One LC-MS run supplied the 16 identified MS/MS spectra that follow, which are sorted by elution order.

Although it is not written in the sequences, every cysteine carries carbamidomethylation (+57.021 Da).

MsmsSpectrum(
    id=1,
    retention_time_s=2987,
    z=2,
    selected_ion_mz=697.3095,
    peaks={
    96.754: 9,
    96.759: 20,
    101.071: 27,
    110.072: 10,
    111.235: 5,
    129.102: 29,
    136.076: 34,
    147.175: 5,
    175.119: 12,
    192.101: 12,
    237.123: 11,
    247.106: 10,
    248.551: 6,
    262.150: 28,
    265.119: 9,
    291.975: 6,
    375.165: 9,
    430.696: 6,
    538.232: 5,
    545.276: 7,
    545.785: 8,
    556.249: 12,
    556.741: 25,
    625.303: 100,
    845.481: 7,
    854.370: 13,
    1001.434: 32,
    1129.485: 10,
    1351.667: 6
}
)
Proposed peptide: YTQFNDPHESR
Estimated probability: 0.99
Runners-up: none found
Mods: none
Error: -1.0 ppm
Source protein: MADS-box domain-containing protein (TRIADDRAFT_22691, B3RSU3)
Location: 69-79
Stretches of unproven order: Y1-T2, N5-D6, P7-E9
Annotation: y_5+ (625.30), immonium Y (136.08), y_8+ (1001.43), y_2+ (262.15), immonium Q (101.07), y_9-NH3++ (556.74), y_7+ (854.37), y_9-H2O++ (556.25), y_1+ (175.12), a_2+ (237.12), b_2-H2O+ (247.11), y_9+ (1129.49), immonium H (110.07), b_3-H2O+ (375.17), b_2+ (265.12)

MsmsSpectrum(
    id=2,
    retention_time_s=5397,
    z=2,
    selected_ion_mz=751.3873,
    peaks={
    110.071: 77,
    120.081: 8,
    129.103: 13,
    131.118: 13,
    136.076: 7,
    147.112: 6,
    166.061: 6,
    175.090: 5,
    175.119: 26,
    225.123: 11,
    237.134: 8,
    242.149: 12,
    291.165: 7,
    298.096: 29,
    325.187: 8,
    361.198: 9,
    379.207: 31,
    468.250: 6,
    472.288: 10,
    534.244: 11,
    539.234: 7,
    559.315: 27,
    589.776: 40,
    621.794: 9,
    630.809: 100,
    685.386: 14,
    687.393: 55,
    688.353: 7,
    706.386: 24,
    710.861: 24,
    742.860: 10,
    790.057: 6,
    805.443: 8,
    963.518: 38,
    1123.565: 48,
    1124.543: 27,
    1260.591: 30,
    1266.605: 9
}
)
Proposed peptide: IQHCGTVFSPTVR
Estimated probability: 0.90
Runners-up: none found
Mods: only the fixed ones
Error: +6.2 ppm
Source protein: Propionyl-CoA carboxylase alpha chain, mitochondrial (TRIADDRAFT_49717, B3RM07)
Location: 592-604
Stretches of unproven order: I1-Q2, G5-T6, P10-V12
Annotation: y_11++ (630.81), immonium H (110.07), y_10+ (1123.57), y_9+ (963.52), b_3+ (379.21), y_11+ (1260.59), int HC (298.10), y_5+ (559.32), y_1+ (175.12), y_6+ (706.39), b_2+ (242.15), b_2-NH3+ (225.12), prec-NH3++ (742.86), y_4+ (472.29), y_11-H2O++ (621.79), b_3-H2O+ (361.20), y_7+ (805.44), immonium F (120.08), b_4+ (539.23)

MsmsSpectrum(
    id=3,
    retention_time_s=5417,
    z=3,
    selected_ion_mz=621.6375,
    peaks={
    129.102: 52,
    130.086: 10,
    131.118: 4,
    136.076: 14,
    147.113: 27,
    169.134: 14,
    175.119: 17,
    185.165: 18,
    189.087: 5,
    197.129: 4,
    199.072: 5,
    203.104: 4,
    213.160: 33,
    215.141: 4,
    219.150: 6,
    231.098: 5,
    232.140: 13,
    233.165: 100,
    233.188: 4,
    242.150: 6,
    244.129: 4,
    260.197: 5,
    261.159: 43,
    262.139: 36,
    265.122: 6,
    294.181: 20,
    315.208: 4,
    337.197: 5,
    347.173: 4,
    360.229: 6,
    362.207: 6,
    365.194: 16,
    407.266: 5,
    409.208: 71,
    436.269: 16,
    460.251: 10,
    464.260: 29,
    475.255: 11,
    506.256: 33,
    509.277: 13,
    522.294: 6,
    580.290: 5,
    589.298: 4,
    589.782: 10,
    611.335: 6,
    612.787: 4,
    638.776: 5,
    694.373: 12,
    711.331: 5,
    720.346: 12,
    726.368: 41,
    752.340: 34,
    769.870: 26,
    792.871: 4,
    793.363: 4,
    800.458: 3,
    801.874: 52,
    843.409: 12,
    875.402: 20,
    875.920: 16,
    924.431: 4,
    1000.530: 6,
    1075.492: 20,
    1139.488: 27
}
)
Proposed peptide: IFVGGLHPDTDSDSM[Oxidation]KK
Estimated probability: 0.99
Runners-up: none found
Mods: oxidation on M15
Error: +1.4 ppm
Source protein: RRM domain-containing protein (TRIADDRAFT_54175, B3RRB5)
Location: 10-26
Stretches of unproven order: G4-L6, P8-D11, S12-D13, S14-K16
Annotation: a_2+ (233.17), y_1-H2O+ (129.10), y_15++ (801.87), b_2+ (261.16), y_14++ (752.34), y_10+ (1139.49), y_1+ (147.11), y_15-CH4SO++ (769.87), y_16++ (875.40), y_10-CH4SO+ (1075.49), int GGLH (365.19), y_4+ (509.28), y_16-CH4SO++ (843.41), y_1-NH3+ (130.09), b_3+ (360.23), y_11++ (638.78), y_6+ (711.33), y_15-H2O++ (792.87), y_15-NH3++ (793.36)

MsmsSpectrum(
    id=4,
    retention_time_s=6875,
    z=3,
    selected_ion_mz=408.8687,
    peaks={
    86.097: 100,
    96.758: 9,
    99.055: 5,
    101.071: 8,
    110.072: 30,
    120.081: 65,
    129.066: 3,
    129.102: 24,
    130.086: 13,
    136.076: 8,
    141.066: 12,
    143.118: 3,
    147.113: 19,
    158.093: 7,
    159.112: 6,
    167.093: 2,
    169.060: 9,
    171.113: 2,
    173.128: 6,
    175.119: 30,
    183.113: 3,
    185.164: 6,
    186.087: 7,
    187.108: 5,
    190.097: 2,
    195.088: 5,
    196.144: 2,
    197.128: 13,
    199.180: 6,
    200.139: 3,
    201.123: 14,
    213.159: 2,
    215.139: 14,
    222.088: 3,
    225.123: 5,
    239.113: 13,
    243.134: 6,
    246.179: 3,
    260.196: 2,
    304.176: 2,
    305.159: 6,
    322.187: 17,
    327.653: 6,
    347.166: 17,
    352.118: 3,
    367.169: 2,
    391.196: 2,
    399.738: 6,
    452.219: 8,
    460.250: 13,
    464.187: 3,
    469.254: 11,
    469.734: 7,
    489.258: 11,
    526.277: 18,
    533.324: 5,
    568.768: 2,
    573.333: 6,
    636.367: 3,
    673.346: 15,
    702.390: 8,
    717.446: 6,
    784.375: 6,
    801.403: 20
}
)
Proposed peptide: ANTHQFGFFR
Estimated probability: 0.99
Runners-up: none found
Mods: none
Error: +0.6 ppm
Source protein: glutamyl aminopeptidase (TRIADDRAFT_63839, B3RUZ0)
Location: 623-632
Stretches of unproven order: A1-N2
Annotation: immonium F (120.08), y_1+ (175.12), immonium H (110.07), y_6+ (801.40), y_4+ (526.28), y_2+ (322.19), y_5+ (673.35), y_3+ (469.25), b_2-NH3+ (169.06), immonium Q (101.07), a_2+ (158.09), b_2+ (186.09), y_7++ (469.73), y_6-NH3+ (784.38), y_2-NH3+ (305.16), int THQ (367.17), y_2-H2O+ (304.18), y_9-NH3++ (568.77)

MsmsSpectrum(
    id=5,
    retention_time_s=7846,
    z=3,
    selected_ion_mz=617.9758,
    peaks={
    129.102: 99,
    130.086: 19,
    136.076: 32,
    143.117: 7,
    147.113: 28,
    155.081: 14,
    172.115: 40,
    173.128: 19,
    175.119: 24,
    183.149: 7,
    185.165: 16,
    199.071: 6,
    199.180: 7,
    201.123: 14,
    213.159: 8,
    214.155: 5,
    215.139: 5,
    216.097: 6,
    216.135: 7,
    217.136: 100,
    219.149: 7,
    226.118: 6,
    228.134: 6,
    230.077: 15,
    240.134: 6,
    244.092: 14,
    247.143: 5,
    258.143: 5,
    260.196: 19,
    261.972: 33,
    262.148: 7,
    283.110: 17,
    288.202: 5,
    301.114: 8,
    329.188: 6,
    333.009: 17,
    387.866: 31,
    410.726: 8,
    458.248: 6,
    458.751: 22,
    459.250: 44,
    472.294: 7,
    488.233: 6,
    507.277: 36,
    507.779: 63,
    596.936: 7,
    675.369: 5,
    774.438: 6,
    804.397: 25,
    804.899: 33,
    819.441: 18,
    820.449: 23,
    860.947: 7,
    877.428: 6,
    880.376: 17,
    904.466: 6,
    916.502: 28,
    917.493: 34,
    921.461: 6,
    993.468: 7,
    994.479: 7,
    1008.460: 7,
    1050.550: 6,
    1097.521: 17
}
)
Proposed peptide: MINDAEKFADDDKVLK
Estimated probability: 0.90
Runners-up: none found
Mods: none
Error: -1.5 ppm
Source protein: Endoplasmic reticulum chaperone BIP (TRIADDRAFT_63625, B3RNC0)
Location: 542-557
Stretches of unproven order: N3-K7, F8-V14
Annotation: a_2+ (217.14), y_1-H2O+ (129.10), y_14++ M+1 (804.90), y_1+ (147.11), y_14++ (804.40), y_1-NH3+ (130.09), y_2+ (260.20), y_15++ (860.95), y_9+ (1050.55)

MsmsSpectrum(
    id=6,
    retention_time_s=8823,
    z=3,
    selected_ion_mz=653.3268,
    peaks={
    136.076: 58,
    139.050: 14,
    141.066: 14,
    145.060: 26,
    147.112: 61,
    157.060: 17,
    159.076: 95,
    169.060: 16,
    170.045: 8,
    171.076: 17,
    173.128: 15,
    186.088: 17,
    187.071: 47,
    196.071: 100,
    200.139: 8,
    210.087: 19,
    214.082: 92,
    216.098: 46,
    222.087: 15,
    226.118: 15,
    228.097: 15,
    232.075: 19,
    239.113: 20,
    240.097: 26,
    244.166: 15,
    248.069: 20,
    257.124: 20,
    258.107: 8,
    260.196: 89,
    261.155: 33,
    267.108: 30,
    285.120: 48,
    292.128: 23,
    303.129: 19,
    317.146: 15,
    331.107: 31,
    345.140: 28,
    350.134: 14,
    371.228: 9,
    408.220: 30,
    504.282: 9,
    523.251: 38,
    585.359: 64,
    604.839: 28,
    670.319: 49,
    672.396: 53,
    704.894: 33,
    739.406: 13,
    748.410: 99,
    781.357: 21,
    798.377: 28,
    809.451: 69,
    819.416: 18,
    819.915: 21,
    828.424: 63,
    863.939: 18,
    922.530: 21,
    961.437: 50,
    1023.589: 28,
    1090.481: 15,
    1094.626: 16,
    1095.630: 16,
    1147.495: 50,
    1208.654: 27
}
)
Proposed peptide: GSSACSTVNATLHSPVELK
Estimated probability: 0.99
Runners-up: none found
Mods: only the fixed ones
Error: +0.6 ppm
Source protein: Nucleophosmin (TRIADDRAFT_58657, B3S3B2)
Location: 80-98
Stretches of unproven order: G1-S2, T7-V8, P15-E17
Annotation: y_14++ (748.41), b_3-H2O+ (214.08), y_2+ (260.20), y_7+ (809.45), y_5+ (585.36), y_15++ (828.42), y_1+ (147.11), y_6+ (672.40), b_4-H2O+ (285.12), y_13++ (704.89), y_9+ (1023.59), y_11++ (604.84), y_11+ (1208.65), b_2+ (145.06), y_15-NH3++ (819.92), y_8+ (922.53), int CS (248.07), int AC (232.08), b_4+ (303.13), y_16++ (863.94), y_15-H2O++ (819.42), int NA (186.09), y_10+ M+1 (1095.63), y_10+ (1094.63), y_14-H2O++ (739.41), y_3-H2O+ (371.23)
Probable co-eluting peptide: SAGEYQFDFNK, 2+, precursor 653.29. Ions: b_2+ (159.08), b_3+ (216.10), y_2+ (261.16), b_4+ (345.14), y_3+ (408.22), y_4+ (523.25), y_5+ (670.32), y_6+ (798.38), y_7+ (961.44), y_8+ (1090.48)

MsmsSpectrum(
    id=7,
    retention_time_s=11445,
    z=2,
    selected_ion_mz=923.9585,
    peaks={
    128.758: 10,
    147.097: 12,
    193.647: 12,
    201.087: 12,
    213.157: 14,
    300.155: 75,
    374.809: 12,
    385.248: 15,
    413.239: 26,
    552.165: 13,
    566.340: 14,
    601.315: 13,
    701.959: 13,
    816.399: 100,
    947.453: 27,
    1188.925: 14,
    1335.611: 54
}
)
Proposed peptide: EAVLVTSEAMPSDAEAVK
Estimated probability: 0.90
Runners-up: none found
Mods: none
Error: -0.3 ppm
Source protein: deoxyhypusine synthase (TRIADDRAFT_20912, B3RNI1)
Location: 11-28
Stretches of unproven order: E1-A2, T6-A9, M10-K18
Annotation: b_3+ (300.16), y_13+ (1335.61), y_9+ (947.45), b_4+ (413.24), b_2+ (201.09)

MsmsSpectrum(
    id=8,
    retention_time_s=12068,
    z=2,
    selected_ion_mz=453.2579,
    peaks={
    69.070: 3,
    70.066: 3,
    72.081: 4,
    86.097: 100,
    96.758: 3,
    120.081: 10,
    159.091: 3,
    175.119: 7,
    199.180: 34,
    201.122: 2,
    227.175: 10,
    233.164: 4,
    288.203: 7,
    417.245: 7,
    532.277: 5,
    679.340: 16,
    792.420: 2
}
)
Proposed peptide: ILFDELR
Estimated probability: 0.99
Runners-up: none found
Mods: none
Error: -0.6 ppm
Source protein: Pyruvate kinase (TRIADDRAFT_35480, B3RNS0)
Location: 349-355
Stretches of unproven order: none
Annotation: immonium L/I (86.10), a_2+ (199.18), y_5+ (679.34), immonium F (120.08), b_2+ (227.18), y_3+ (417.25), y_1+ (175.12), y_2+ (288.20), y_4+ (532.28), y_6+ (792.42)

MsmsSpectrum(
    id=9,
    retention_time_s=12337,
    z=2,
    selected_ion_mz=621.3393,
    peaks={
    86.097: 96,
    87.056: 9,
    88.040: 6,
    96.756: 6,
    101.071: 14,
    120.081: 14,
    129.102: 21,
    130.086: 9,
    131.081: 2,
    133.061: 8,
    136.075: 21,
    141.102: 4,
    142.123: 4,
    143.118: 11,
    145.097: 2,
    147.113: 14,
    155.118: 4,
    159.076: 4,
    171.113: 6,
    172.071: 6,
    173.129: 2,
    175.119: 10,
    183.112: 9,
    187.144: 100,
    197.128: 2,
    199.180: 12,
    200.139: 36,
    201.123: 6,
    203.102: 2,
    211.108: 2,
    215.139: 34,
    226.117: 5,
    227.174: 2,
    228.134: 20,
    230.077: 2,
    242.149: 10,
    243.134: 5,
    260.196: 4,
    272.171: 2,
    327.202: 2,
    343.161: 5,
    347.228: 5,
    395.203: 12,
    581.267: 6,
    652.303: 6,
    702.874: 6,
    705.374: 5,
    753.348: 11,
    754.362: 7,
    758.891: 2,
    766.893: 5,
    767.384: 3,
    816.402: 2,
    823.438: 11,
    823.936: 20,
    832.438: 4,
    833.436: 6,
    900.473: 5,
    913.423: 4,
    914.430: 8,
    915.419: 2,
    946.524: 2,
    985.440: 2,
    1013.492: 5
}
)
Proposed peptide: [Gln->pyro-Glu]-QAIIQATDTVAK
Estimated probability: 0.90
Runners-up: none found
Mods: cyclisation to pyroglutamate on the N-terminus
Error: -1.8 ppm
Source protein: FERM domain-containing protein (TRIADDRAFT_19795, B3RHY4)
Location: 1454-1465
Stretches of unproven order: Q1-I3, A6-A11
Annotation: immonium L/I (86.10), y_2-H2O+ (200.14), y_1-H2O+ (129.10), y_1+ (147.11), immonium Q (101.07), y_1-NH3+ (130.09), y_2-NH3+ (201.12), y_8+ (833.44), immonium D (88.04), y_7+ (705.37), y_9+ (946.52), y_8-NH3+ (816.40)

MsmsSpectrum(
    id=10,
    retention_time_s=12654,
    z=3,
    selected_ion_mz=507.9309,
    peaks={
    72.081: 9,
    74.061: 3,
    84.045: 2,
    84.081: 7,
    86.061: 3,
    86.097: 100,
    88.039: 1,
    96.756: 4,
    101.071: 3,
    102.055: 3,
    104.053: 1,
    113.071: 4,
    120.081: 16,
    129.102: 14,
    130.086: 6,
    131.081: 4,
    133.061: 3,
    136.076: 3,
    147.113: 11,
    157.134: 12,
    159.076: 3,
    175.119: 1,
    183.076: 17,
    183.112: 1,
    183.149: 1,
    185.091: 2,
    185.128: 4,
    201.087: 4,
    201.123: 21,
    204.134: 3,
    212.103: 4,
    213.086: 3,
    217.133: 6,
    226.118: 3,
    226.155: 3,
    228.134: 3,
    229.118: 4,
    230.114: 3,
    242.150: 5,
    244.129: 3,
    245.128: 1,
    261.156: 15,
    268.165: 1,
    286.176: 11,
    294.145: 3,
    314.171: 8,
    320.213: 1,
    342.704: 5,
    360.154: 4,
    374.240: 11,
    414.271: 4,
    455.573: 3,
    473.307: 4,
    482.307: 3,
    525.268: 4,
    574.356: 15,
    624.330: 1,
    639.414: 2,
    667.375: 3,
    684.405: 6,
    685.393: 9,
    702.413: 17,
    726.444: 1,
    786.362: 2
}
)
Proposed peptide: GTPFDFMSPKPIGK
Estimated probability: 0.90
Runners-up: none found
Mods: none
Error: +0.7 ppm
Source protein: Galactose mutarotase (TRIADDRAFT_28936, B3S4K8)
Location: 196-209
Stretches of unproven order: G1-T2, P3-M7, P9-K10, P11-I12
Annotation: immonium L/I (86.10), immonium F (120.08), y_1-H2O+ (129.10), y_1+ (147.11), immonium K-NH3 (84.08), y_1-NH3+ (130.09), a_2+ (131.08), int PFD (360.15), y_4+ (414.27), b_2+ (159.08), y_1++ (74.06), y_2+ (204.13), a_3+ (228.13), y_6+ (639.41), int PIG (268.17), immonium M (104.05), y_7+ (726.44), immonium D (88.04), y_6++ (320.21)

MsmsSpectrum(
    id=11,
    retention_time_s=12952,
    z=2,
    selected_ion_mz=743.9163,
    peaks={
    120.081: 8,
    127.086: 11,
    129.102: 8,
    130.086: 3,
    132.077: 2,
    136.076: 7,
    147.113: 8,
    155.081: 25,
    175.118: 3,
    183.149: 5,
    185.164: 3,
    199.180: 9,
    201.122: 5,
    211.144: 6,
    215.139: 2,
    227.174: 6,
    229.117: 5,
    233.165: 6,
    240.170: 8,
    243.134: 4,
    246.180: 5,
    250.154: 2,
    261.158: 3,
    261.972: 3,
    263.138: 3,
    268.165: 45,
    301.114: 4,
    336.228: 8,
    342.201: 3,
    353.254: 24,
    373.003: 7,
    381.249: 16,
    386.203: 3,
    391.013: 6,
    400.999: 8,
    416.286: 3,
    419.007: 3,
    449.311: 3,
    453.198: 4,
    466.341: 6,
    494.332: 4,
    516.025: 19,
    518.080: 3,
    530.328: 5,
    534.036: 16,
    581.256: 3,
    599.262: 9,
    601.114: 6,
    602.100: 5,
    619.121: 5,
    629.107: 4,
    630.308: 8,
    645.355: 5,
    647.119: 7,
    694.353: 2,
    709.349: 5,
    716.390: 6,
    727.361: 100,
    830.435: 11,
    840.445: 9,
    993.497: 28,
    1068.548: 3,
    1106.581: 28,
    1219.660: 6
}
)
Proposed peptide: GPLIIYNADNGIVK
Estimated probability: 0.99
Runners-up: none found
Mods: none
Error: -0.7 ppm
Source protein: Large ribosomal subunit protein uL4 C-terminal domain-containing protein (TRIADDRAFT_63312, B3RZ62)
Location: 183-196
Stretches of unproven order: G1-P2, G11-I12
Annotation: b_3+ (268.17), y_9+ (993.50), y_10+ (1106.58), b_2+ (155.08), a_4+ (353.25), b_4+ (381.25), a_2+ (127.09), y_8+ (830.44), y_1+ (147.11), y_1-H2O+ (129.10), a_3+ (240.17), immonium Y (136.08), a_5+ (466.34), y_11+ (1219.66), y_7+ (716.39), y_2+ (246.18), y_5+ (530.33), y_6+ (645.36), b_5+ (494.33), int NAD (301.11), y_1-NH3+ (130.09), y_4+ (416.29), b_3-H2O+ (250.15)

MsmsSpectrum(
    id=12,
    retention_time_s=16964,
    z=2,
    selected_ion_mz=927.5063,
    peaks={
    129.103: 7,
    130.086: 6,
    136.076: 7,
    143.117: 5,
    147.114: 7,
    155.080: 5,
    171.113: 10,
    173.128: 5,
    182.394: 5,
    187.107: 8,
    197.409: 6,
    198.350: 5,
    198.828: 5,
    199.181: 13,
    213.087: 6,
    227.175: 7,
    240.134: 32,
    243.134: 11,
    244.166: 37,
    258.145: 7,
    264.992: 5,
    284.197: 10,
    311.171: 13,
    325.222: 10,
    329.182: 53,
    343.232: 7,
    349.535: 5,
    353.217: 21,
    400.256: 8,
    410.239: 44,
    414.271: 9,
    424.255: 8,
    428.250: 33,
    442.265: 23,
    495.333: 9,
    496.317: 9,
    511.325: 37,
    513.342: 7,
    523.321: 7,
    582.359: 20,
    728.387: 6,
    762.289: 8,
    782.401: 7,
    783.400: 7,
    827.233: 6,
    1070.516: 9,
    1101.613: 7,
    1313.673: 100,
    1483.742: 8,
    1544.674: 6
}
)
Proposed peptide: IGSIAVPDYIQDAPGLPK
Estimated probability: 0.98
Runners-up: none found
Mods: none
Error: +2.5 ppm
Source protein: Acetyl-coenzyme A synthetase (TRIADDRAFT_27464, B3S2N4)
Location: 618-635
Stretches of unproven order: I1-G2, I4-A5, P7-D12, G15-L16
Annotation: y_12+ (1313.67), int GSIA (329.18), y_5+ (511.33), y_2+ (244.17), b_3-H2O+ (240.13), b_5+ (442.27), b_4-H2O+ (353.22), y_6+ (582.36), int IAV (284.20), b_2+ (171.11), y_4+ (414.27), b_5-H2O+ (424.26), immonium Y (136.08), y_1+ (147.11), b_3+ (258.15), y_1-H2O+ (129.10), b_6-H2O+ (523.32), y_1-NH3+ (130.09), int PD (213.09), int PG (155.08), a_2+ (143.12)

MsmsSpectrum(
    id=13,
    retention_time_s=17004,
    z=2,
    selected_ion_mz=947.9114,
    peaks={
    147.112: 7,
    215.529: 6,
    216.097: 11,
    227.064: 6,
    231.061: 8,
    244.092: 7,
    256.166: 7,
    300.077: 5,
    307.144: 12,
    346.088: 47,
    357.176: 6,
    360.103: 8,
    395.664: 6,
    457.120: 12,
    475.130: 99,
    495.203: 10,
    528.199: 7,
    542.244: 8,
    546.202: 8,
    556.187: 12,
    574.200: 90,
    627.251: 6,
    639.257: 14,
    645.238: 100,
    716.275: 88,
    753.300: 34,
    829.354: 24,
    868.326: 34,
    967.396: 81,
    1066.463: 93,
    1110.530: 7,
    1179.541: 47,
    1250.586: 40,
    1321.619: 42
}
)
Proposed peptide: [Acetyl]-SDDDVAALVVDNGSGMCK
Estimated probability: 0.99
Runners-up: none found
Mods: acetylation on the N-terminus
Error: -0.1 ppm
Source protein: Non-muscle actin 6.2 (TRIADDRAFT_56111, B3RX77)
Location: 2-19
Stretches of unproven order: S1-D3, G13-S14, G15-M16
Annotation: b_6+ (645.24), b_4+ (475.13), y_10+ (1066.46), b_5+ (574.20), b_7+ (716.28), y_9+ (967.40), y_11+ (1179.54), int DDD (346.09), y_13+ (1321.62), y_12+ (1250.59), y_7+ (753.30), y_8+ (868.33), b_8+ (829.35), y_6+ (639.26), b_4-H2O+ (457.12), y_2+ (307.14), b_5-H2O+ (556.19), y_4+ (495.20), int DD (231.06), b_3+ (360.10), a_5+ (546.20), y_1+ (147.11), int AAL (256.17), int DVAA (357.18), b_2-H2O+ (227.06)

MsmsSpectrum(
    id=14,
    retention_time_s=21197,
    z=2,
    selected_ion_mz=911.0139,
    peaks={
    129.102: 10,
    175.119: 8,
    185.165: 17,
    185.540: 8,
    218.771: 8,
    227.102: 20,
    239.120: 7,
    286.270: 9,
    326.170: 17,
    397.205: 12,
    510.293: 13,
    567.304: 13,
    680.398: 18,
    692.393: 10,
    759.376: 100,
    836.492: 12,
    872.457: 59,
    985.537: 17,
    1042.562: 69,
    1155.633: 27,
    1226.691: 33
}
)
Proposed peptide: VGLPEVALGILPGGSGTQR
Estimated probability: 0.90
Runners-up: none found
Mods: none
Error: -1.3 ppm
Source protein: Peroxisomal bifunctional enzyme (TRIADDRAFT_63801, B3RQJ3)
Location: 114-132
Stretches of unproven order: V1-V6, P12-Q18
Annotation: y_8+ (759.38), y_11+ (1042.56), y_9+ (872.46), y_13+ (1226.69), y_12+ (1155.63), int PE (227.10), int PEV (326.17), y_10+ (985.54), int PEVAL (510.29), int GLPE (397.21), b_9+ (836.49), a_2+ (129.10), y_1+ (175.12)

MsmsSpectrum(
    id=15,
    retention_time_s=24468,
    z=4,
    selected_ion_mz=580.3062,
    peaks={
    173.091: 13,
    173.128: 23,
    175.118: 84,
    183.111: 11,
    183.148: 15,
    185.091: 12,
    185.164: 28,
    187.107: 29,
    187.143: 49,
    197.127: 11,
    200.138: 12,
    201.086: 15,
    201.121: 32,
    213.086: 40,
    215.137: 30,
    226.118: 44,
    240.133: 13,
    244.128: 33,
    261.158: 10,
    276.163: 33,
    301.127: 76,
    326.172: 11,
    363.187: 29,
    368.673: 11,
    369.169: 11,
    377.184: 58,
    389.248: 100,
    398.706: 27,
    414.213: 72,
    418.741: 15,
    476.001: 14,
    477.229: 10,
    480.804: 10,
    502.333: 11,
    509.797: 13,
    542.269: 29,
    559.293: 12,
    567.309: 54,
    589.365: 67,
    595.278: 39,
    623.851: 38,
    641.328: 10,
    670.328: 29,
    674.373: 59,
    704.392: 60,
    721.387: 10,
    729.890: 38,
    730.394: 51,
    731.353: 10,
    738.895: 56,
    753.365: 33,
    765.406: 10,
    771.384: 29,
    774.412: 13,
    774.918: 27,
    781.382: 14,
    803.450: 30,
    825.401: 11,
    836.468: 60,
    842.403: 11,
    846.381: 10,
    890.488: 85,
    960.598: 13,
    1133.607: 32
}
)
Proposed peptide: YHIQQTAETIDKSVDSLLTR
Estimated probability: 0.99
Runners-up: none found
Mods: none
Error: +1.9 ppm
Source protein: Choline/carnitine acyltransferase domain-containing protein (TRIADDRAFT_33379, B3SCI6)
Location: 379-398
Stretches of unproven order: Y1-H2
Annotation: y_3+ (389.25), y_8+ (890.49), y_1+ (175.12), b_2+ (301.13), b_3+ (414.21), y_5+ (589.37), y_6+ (704.39), y_12++ (674.37), b_6-H2O++ (377.18), y_13++ (738.90), y_10++ (567.31), y_13-H2O++ M+1 (730.39), int TI-CO (187.14), y_13-H2O++ (729.89), y_11++ (623.85), b_6-H2O+ (753.37), int DK (244.13), y_2+ (276.16), int SL (201.12), y_10+ (1133.61), int TI (215.14), y_7+ (803.45), b_6+ (771.38), b_5+ (670.33), int SV (187.11), b_4+ (542.27), int SL-CO (173.13), int AE (201.09), y_9++ (509.80), int TA (173.09), y_14++ (774.41), int TI-H2O (197.13), int SL-H2O (183.11), b_7+ (842.40), y_4+ (502.33), b_8-H2O++ (477.23), y_14-H2O++ (765.41)

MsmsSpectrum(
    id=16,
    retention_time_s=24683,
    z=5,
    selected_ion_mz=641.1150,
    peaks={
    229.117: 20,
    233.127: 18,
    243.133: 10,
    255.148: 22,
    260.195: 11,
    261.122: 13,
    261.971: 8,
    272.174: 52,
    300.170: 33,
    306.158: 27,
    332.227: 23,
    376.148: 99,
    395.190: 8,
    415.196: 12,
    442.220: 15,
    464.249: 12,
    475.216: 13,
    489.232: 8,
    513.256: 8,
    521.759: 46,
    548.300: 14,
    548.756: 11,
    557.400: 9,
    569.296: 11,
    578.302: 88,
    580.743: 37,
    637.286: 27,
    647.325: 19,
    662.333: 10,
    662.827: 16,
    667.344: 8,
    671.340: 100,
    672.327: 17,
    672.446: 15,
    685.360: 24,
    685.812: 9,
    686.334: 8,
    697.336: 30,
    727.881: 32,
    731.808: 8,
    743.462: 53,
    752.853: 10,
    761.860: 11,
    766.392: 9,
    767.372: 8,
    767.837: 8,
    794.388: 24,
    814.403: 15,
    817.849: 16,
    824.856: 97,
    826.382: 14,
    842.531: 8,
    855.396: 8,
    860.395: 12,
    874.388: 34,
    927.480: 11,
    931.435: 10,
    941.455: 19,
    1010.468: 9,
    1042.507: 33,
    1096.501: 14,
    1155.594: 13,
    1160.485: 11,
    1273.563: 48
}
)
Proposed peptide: SVDSKFDEHDIPYDVLWLDIEHTDGKK
Estimated probability: 0.99
Runners-up: none found
Mods: none
Error: +2.6 ppm
Source protein: Neutral alpha-glucosidase AB (TRIADDRAFT_37096, B3RJS4)
Location: 413-439
Stretches of unproven order: S1-D10, Y13-D14, T23-D24, G25-K27
Annotation: y_11++ (671.34), int PYD (376.15), b_14++ (824.86), y_10++ (578.30), int LW-CO (272.17), b_11+ (1273.56), y_9++ (521.76), b_10++ (580.74), b_15++ (874.39), y_9+ (1042.51), int LW (300.17), y_12++ (727.88), b_11++ (637.29), y_6+ (685.36), y_3+ (332.23), int DI (229.12), int PY-CO (233.13), y_11-NH3++ (662.83), y_7+ (814.40), y_5+ (548.30), y_10+ (1155.59), int PY (261.12), int PYDV (475.22), y_8++ (464.25), int WLD (415.20), y_8+ (927.48), b_10+ (1160.49), y_10-H2O++ (569.30), y_11-H2O++ (662.33), int IE (243.13), b_12++ (685.81), int DIPY (489.23), y_6-H2O+ (667.34)

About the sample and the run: Sampled organism(s): Trichoplax sp. H2. Sample details: material: whole animals. The proteins underwent trypsin digestion. Mass spectrometer Q Exactive, fragmentation HCD.